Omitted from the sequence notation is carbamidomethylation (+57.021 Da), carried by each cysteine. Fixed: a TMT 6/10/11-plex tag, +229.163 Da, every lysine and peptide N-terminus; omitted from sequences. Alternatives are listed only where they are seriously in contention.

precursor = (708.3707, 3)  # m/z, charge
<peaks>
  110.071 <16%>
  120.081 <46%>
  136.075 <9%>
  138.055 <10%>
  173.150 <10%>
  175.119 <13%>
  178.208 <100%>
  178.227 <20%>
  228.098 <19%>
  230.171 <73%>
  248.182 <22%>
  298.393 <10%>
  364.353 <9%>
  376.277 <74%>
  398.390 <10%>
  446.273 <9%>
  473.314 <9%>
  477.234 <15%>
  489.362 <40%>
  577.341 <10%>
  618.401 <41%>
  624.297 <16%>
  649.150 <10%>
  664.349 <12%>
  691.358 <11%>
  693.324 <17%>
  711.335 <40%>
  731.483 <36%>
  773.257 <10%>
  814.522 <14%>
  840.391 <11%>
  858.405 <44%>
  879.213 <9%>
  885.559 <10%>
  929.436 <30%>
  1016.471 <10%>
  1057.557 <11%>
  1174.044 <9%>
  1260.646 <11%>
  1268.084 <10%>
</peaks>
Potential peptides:
1. CSFSFASGTAM[Oxidation]LELK (prob. 99%)
Mods: oxidation on M11 | Formula: C88[13C]8H153N19[15N]2O28S2 | Share of listed intensity explained: 58% | Bonds covered: 10 of 14 | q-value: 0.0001 | Protein's organism: Mus musculus | Neutral mass: 2122.090 Da | Order not shown by the fragments: C1-S2, G8-M11
Interpreted peaks:
<peaks>
  110.071 <16%> (?)
  120.081 <46%> (imm F)
  136.075 <9%> (?)
  138.055 <10%> (?)
  173.150 <10%> (?)
  175.119 <13%> (?)
  178.208 <100%> (?)
  178.227 <20%> (?)
  228.098 <19%> (?)
  230.171 <73%> (tag ion)
  248.182 <22%> (?)
  298.393 <10%> (?)
  364.353 <9%> (?)
  376.277 <74%> (y1+)
  398.390 <10%> (?)
  446.273 <9%> (?)
  473.314 <9%> (?)
  477.234 <15%> (b2+)
  489.362 <40%> (y2+)
  577.341 <10%> (?)
  618.401 <41%> (y3+)
  624.297 <16%> (b3+)
  649.150 <10%> (?)
  664.349 <12%> (?)
  691.358 <11%> (?)
  693.324 <17%> (b4-H2O+)
  711.335 <40%> (b4+)
  731.483 <36%> (y4+)
  773.257 <10%> (?)
  814.522 <14%> (y5-CH4SO+)
  840.391 <11%> (b5-H2O+)
  858.405 <44%> (b5+)
  879.213 <9%> (?)
  885.559 <10%> (y6-CH4SO+)
  929.436 <30%> (b6+)
  1016.471 <10%> (b7+)
  1057.557 <11%> (?)
  1174.044 <9%> (?)
  1260.646 <11%> (?)
  1268.084 <10%> (?)
</peaks>

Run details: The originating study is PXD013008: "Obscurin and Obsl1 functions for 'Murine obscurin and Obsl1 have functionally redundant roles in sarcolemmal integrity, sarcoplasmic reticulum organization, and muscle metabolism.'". Species sampled: Mus musculus. Sample conditions: run type: fraction series; material: tibialis anterior muscle. The digestion used trypsin. Fragment spectra were generated by HCD and measured on LTQ Orbitrap Elite.